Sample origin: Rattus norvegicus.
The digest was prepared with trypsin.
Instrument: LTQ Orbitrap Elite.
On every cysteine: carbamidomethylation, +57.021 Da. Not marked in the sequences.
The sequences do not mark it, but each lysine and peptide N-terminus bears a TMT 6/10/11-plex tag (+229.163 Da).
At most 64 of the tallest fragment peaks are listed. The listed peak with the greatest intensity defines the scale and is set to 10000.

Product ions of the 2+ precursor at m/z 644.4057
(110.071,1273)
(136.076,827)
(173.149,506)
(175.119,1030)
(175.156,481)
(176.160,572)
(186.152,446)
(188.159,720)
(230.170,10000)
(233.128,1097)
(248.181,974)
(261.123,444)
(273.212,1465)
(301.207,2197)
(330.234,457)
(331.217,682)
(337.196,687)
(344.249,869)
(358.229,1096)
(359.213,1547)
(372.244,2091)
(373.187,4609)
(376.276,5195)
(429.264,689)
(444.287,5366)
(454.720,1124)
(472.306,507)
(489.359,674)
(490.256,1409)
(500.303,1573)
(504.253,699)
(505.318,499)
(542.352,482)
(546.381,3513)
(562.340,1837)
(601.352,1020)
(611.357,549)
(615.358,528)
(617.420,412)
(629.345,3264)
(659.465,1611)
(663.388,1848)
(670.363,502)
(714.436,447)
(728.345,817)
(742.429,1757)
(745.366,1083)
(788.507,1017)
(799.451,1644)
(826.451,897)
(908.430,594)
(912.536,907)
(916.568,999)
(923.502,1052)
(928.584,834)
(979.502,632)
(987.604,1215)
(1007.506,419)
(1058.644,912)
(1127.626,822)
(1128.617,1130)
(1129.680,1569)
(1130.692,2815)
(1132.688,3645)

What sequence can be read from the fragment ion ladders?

The 2+ precursor at m/z 644.4057 corresponds to a neutral mass of 1286.797 Da.

Here is the y series, read from the C-terminus and starting from water plus a proton (19.018):
y1 376.276: +357.258 = K(+229.16)
y2 489.359: +113.083 = L/I
y3 546.381: +57.022 = G
y4 659.465: +113.084 = L/I
y5 788.507: +129.042 = E
y6 916.568: +128.061 = Q
y7 987.604: +71.036 = A
Going from the last y ion to the whole peptide (MH+): 300.20 = A with the terminal +229.16

The b ions, taken from the N-terminus, build up from a proton (1.007):
b1 301.207: +300.200 = A with the terminal +229.16
b2 372.244: +71.037 = A
b3 500.303: +128.059 = Q
b4 629.345: +129.042 = E
b5 742.429: +113.084 = L/I
b6 799.451: +57.022 = G
b7 912.536: +113.085 = L/I
Last b ion to whole peptide (MH+, less water): 357.26 = K(+229.16)

AAQEIGIK, calculated mass 1286.796 Da, is the peptide that was matched. Note that the steps do not separate L from I.

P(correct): 0.98
Assigned peaks:
230.170  intact tag
376.276  y1
546.381  y3
629.345  b4
301.207  b1
372.244  b2
742.429  b5
799.451  b6
659.465  y4
500.303  b3
273.212  a1
987.604  y7
601.352  a4
788.507  y5
916.568  y6
912.536  b7
344.249  a2
489.359  y2
472.306  a3
330.234  y4 2+
714.436  a5